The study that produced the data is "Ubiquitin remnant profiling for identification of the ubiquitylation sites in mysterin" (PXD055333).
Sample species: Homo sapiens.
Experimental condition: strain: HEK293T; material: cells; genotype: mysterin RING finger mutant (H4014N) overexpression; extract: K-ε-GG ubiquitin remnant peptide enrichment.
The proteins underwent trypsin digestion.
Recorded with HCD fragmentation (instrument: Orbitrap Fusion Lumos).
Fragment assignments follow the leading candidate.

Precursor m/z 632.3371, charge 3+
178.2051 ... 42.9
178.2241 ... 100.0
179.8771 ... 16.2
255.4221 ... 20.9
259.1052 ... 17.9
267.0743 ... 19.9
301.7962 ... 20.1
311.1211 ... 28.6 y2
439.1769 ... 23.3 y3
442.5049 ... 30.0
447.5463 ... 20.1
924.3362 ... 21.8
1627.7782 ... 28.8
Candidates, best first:
#1 EK[GG]LAPVPFFSLLQYE (low)